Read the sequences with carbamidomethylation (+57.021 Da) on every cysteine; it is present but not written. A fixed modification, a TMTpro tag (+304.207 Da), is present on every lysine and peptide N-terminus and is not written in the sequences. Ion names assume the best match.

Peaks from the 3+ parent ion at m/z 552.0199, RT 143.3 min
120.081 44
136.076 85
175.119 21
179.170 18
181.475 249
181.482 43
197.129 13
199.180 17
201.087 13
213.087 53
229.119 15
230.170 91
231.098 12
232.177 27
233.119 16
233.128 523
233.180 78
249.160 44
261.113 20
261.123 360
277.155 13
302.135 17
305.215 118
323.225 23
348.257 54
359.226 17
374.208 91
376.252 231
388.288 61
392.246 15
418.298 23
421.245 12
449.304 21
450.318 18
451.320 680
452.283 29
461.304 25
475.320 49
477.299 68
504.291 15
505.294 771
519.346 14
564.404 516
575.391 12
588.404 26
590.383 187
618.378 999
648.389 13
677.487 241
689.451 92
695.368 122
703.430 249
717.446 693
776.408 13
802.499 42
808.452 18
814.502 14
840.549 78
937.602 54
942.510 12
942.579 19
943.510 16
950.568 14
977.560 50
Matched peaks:
136.076 imm. Y
197.129 internal VP
233.128 internal PY-CO
249.160 internal YL-CO
261.123 internal PY
277.155 internal YL
305.215 cleaved tag
348.257 a1+
374.208 internal PYL
376.252 b1+
451.320 y1+
477.299 a2+
505.294 b2+
564.404 y2+
590.383 a3+
618.378 b3+
677.487 y3+
689.451 a4+
717.446 b4+
814.502 b5+
840.549 y4+
937.602 y5+
977.560 b6+
Call: AELVPYLLK
Match confidence: 99%
Calculated mass: 1653.0362 Da
Mass error: +1.0 ppm
Backbone bonds with an ion: 8 of 8
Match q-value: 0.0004
From protein: DnaJ heat shock protein family (Hsp40) member C13 (Dnajc13, D4AFX7)
Position in protein: 2136-2144
Protein's organism: Mus musculus
Neutral mass: 1653.038 Da
Residues the ladder does not order: none

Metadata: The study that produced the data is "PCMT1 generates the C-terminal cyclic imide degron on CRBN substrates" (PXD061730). Species in the dataset: Homo sapiens and Mus musculus. Sample conditions: run type: fraction series; material: hippocampus; tmt channels: wild type and Crbn knockout mice (4 each); fraction: 7. The digestion used trypsin. Instrument: Orbitrap Eclipse; fragmentation: HCD.